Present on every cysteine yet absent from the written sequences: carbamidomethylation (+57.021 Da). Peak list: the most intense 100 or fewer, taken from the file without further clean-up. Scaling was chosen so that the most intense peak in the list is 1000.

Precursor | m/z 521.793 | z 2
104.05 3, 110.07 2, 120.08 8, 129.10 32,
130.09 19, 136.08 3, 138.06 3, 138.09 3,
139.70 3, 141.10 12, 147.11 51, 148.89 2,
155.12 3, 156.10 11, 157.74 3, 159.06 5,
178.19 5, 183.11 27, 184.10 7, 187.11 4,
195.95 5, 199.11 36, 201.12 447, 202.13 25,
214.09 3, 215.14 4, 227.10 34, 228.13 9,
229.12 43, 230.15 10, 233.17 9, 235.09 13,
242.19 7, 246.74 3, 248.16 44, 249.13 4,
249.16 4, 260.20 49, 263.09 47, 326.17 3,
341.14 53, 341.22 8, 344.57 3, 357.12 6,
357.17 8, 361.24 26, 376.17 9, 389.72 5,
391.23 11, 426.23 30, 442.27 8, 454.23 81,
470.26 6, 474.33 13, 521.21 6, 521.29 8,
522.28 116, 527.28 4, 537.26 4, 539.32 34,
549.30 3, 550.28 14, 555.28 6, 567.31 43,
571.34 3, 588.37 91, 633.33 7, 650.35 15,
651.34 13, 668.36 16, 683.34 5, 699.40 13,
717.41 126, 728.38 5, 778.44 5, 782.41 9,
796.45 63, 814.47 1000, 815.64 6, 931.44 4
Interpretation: DLPENLLTK
Match confidence: 0.99
Mods: none; Share of listed intensity explained: 80%; Cleavages seen: 7 of 8; Neutral mass: 1041.571 Da; Order taken from the database: D1-L2
Peak identities: 147.11 -> y1, 248.16 -> y2, 361.24 -> y3, 474.33 -> y4, 588.37 -> y5, 717.41 -> y6, 814.47 -> y7, 229.12 -> b2, 326.17 -> b3, 129.10 -> y1-H2O, 130.09 -> y1-NH3, 230.15 -> y2-H2O, 571.34 -> y5-NH3, 699.40 -> y6-H2O, 796.45 -> y7-H2O, 201.12 -> a2, 199.11 -> int. PE-CO, 215.14 -> int. LT, 227.10 -> int. PE, 228.13 -> int. NL, 341.14 -> int. PEN, 341.22 -> int. NLL, 357.17 -> int. ENL, 442.27 -> int. NLLT, 454.23 -> int. LPEN, 470.26 -> int. ENLL, 567.31 -> int. PENLL, 668.36 -> int. PENLLT, 202.13 -> a2 13C, 249.16 -> y2 13C

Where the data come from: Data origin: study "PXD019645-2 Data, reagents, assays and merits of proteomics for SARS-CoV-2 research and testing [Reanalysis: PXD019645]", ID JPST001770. The enzyme used for digestion was trypsin. The data come from Orbitrap Fusion Lumos.